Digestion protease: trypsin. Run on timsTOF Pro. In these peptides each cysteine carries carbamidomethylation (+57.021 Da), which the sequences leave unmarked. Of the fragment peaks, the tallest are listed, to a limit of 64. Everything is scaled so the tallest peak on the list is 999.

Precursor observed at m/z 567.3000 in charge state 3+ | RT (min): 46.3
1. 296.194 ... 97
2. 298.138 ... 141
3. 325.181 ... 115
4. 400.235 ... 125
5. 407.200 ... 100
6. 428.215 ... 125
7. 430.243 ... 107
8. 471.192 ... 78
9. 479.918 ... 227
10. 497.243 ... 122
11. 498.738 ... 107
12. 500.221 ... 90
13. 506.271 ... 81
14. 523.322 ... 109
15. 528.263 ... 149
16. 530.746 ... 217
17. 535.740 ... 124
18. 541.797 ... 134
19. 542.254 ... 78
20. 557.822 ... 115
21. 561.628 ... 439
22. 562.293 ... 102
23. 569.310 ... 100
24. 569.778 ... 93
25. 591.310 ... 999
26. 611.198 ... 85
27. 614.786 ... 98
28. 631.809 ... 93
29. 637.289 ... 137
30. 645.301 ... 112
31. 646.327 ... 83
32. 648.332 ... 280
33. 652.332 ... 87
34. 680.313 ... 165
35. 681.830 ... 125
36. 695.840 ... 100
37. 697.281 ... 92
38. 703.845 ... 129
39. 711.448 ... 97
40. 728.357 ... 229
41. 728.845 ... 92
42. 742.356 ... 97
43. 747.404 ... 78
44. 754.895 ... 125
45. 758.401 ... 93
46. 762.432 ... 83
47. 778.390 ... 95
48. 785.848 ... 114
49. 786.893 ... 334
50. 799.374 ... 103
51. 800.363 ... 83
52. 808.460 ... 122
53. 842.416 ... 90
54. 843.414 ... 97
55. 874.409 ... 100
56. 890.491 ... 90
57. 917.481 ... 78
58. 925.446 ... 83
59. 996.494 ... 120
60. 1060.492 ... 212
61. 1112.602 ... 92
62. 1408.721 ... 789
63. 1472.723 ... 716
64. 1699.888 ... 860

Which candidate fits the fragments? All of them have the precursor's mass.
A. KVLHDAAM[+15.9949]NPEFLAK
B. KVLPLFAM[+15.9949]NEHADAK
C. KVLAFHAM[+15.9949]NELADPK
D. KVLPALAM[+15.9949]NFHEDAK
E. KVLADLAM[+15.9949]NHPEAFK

E, peptide KVLADLAM[+15.9949]NHPEAFK. Per candidate, the matched b and y ions number 3 for A, 2 for B, 2 for C, 2 for D and 8 for E.

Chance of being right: 99%
Fragment ions: 298.138 [int PEA] | 530.746 [y9++] | 561.628 [precursor-NH3+++] | 591.310 [y5] | 680.313 [y12++] | 703.845 [b13++] | 711.448 [b7] | 728.357 [y13-NH3++] | 842.416 [y7] | 843.414 [y7 isotope] | 925.446 [y8-CH4SO] | 996.494 [y9-CH4SO] | 1060.492 [y9] | 1408.721 [y13-CH4SO] | 1472.723 [y13] | 1699.888 [precursor]